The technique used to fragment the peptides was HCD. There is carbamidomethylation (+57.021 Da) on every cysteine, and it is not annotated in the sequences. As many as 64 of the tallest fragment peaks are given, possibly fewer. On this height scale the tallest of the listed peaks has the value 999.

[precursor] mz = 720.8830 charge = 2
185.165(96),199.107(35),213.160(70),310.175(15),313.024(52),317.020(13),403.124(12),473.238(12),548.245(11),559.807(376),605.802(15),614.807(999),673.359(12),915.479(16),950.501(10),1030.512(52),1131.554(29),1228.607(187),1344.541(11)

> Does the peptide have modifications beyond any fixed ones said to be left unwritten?
Negative.

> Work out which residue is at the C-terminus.
K, lysine.

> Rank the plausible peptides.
{"LVPTDEITVYYK": "near certain"}

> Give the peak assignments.
a2 185.165
internal PT 199.107
b2 213.160
y2 310.175
y3 473.238
y10-18^2 605.802
y10^2 614.807
y5 673.359
y7 915.479
y8 1030.512
y9 1131.554
y10 1228.607

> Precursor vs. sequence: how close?
The deviation from the calculated m/z of 720.8847 is -2.3 ppm.

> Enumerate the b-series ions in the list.
b2.

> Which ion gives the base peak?
m/z 614.807: y10^2, the last 10 residues (PTDEITVYYK), charge 2+.

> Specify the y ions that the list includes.
y2, y3, y5, y7, y8, y9 and y10.